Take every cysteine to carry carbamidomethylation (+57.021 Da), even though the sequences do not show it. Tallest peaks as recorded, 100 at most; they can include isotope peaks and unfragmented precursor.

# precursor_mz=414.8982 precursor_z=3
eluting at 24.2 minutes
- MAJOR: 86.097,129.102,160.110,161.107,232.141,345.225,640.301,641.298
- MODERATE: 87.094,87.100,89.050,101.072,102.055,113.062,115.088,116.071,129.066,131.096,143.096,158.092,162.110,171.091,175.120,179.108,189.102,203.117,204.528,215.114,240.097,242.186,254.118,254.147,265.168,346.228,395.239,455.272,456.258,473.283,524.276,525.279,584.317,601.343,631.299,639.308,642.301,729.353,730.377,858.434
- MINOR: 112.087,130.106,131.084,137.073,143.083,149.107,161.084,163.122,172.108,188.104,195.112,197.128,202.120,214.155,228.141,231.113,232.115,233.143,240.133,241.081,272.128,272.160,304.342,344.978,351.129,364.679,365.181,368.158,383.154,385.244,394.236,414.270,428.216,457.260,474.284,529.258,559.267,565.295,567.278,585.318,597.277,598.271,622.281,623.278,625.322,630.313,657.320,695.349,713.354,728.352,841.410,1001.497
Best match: IKE(+14.02)QEQQIGR
P(correct): 90%
Modifications: methylation on E3 | Theoretical neutral mass: 1241.6728 Da | Intensity explained: 35% | Cleavages seen: 9 of 9 | Taxon: Anopheles gambiae | Measured neutral mass: 1241.673 Da | Residues the ladder does not order: none
What each peak is: 86.097 (imm(L/I)), 87.100 (imm(L/I) 13C), 101.072 (imm(Q)), 102.055 (imm(E)), 112.087 (imm(R-NH3)), 158.092 (y1-NH3), 175.120 (y1), 215.114 (y2-NH3), 232.141 (y2), 233.143 (y2 13C), 242.186 (b2), 345.225 (y3), 346.228 (y3 13C), 385.244 (b3), 455.272 (y4-H2O), 456.258 (y4-NH3), 457.260 (y4-NH3 13C), 473.283 (y4), 474.284 (y4 13C), 529.258 (int KE(+14.02)QE), 565.295 (y9++), 584.317 (y5-NH3), 585.318 (y5-NH3 13C), 601.343 (y5), 625.322 (b5-NH3), 713.354 (y6-NH3), 730.377 (y6), 841.410 (y7-NH3), 858.434 (y7), 1001.497 (y8)

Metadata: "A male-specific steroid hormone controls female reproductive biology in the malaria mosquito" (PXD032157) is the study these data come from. The biological source of the sample is Anopheles gambiae str. PEST. Recorded for this sample: material: female atrium (lower reproductive tract); treatment: mated to unlabelled male; time: 24 hours post-mating; extract: pellet (insoluble fraction). Proteins were digested with trypsin. Fragmentation was carried out by HCD, with Q Exactive HF as the instrument.